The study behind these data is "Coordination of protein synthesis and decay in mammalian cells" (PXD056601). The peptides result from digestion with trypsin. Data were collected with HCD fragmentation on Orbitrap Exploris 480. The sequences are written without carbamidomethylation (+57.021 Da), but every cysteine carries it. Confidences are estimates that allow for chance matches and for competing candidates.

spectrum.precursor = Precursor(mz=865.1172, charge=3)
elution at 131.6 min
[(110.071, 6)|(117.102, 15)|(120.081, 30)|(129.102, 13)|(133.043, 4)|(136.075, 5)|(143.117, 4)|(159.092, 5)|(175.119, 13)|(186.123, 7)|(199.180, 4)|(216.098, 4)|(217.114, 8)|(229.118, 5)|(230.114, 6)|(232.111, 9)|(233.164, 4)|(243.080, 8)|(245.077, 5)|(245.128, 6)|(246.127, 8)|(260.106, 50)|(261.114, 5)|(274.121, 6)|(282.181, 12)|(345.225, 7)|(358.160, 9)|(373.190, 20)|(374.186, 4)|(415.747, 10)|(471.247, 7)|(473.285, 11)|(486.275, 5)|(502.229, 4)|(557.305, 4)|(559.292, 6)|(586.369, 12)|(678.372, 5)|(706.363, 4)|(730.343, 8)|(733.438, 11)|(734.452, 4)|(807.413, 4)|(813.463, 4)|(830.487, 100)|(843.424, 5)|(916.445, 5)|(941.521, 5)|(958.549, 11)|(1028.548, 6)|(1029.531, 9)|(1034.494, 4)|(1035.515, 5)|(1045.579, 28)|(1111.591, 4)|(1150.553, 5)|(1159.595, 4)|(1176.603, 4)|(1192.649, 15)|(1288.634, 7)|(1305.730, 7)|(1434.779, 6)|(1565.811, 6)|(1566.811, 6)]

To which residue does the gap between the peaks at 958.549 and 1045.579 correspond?
The difference is 87.030, which corresponds to serine (S), residue mass 87.032.

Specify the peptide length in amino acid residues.
22 amino acid residues.

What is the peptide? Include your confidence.
VCIIDEIGKMELFSQPFIQAVR
Chance of being right: 99%

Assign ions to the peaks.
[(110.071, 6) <none>|(117.102, 15) <none>|(120.081, 30) <Imm-F>|(129.102, 13) <none>|(133.043, 4) <Imm-C(cam)>|(136.075, 5) <none>|(143.117, 4) <none>|(159.092, 5) <none>|(175.119, 13) <y_1>|(186.123, 7) <internal-GK>|(199.180, 4) <none>|(216.098, 4) <internal-SQ>|(217.114, 8) <none>|(229.118, 5) <internal-ID>|(230.114, 6) <none>|(232.111, 9) <a_2>|(233.164, 4) <none>|(243.080, 8) <none>|(245.077, 5) <internal-DE>|(245.128, 6) <internal-PF>|(246.127, 8) <internal-CI-CO>|(260.106, 50) <b_2>|(261.114, 5) <none>|(274.121, 6) <internal-CI>|(282.181, 12) <none>|(345.225, 7) <y_3>|(358.160, 9) <internal-IDE>|(373.190, 20) <b_3>|(374.186, 4) <none>|(415.747, 10) <y_7(2+)>|(471.247, 7) <internal-IIDE>|(473.285, 11) <y_4>|(486.275, 5) <b_4>|(502.229, 4) <none>|(557.305, 4) <internal-PFIQA>|(559.292, 6) <none>|(586.369, 12) <y_5>|(678.372, 5) <none>|(706.363, 4) <none>|(730.343, 8) <b_6>|(733.438, 11) <y_6>|(734.452, 4) <none>|(807.413, 4) <none>|(813.463, 4) <y_7-NH3>|(830.487, 100) <y_7>|(843.424, 5) <b_7>|(916.445, 5) <none>|(941.521, 5) <y_8-NH3>|(958.549, 11) <y_8>|(1028.548, 6) <b_9>|(1029.531, 9) <none>|(1034.494, 4) <none>|(1035.515, 5) <none>|(1045.579, 28) <y_9>|(1111.591, 4) <none>|(1150.553, 5) <none>|(1159.595, 4) <b_10>|(1176.603, 4) <none>|(1192.649, 15) <y_10>|(1288.634, 7) <b_11>|(1305.730, 7) <y_11>|(1434.779, 6) <y_12>|(1565.811, 6) <y_13>|(1566.811, 6) <y_13 M+1>]

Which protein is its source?
Cancer-related nucleoside-triphosphatase homolog (Ntpcr, Q9CQA9), residues 109 to 130.

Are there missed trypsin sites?
1 missed, following K9.